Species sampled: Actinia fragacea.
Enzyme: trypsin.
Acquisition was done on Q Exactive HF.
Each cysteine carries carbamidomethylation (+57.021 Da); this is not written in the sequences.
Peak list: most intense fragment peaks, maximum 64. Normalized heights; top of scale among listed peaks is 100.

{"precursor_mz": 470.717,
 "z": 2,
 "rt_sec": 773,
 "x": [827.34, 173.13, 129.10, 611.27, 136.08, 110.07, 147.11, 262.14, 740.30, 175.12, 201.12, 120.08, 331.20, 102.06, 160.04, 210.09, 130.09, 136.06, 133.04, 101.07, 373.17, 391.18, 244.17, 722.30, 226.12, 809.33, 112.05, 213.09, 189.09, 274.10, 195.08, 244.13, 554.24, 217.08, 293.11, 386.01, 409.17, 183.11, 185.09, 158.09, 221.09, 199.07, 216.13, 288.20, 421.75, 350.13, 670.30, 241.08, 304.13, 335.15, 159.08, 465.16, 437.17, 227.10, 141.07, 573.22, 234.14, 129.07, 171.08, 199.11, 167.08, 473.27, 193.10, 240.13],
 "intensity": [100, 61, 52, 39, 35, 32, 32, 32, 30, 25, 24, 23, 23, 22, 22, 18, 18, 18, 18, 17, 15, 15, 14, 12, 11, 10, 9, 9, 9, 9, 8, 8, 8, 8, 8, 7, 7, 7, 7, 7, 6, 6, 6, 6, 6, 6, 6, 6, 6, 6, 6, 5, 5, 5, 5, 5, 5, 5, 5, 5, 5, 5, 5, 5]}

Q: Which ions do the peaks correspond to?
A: 102.06 (imm. E) | 129.10 (y1-H2O) | 130.09 (y1-NH3) | 136.08 (imm. Y) | 147.11 (y1) | 173.13 (a2) | 183.11 (b2-H2O) | 189.09 (internal SE-CO) | 193.10 (internal GY-CO) | 199.07 (internal SE-H2O) | 201.12 (b2) | 217.08 (internal SE) | 221.09 (internal GY) | 244.13 (y2-H2O) | 262.14 (y2) | 274.10 (internal SEG) | 293.11 (internal YE) | 350.13 (internal EGY) | 373.17 (y3-H2O) | 391.18 (y3) | 437.17 (internal SEGY) | 465.16 (internal GYED) | 554.24 (y4) | 611.27 (y5) | 722.30 (y6-H2O) | 740.30 (y6) | 809.33 (y7-H2O) | 827.34 (y7)

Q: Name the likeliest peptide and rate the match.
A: {"ISEGYEDK": 0.99}

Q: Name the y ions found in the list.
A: y1, y2, y3, y4, y5, y6 and y7.

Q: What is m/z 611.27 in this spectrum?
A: m/z 611.27 corresponds to y5, i.e. the last 5 residues (GYEDK), charge 1+.

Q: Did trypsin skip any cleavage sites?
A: It has none.

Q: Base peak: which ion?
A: The peak at m/z 827.34 is assigned to y7, which represents the last 7 residues (SEGYEDK), charge 1+.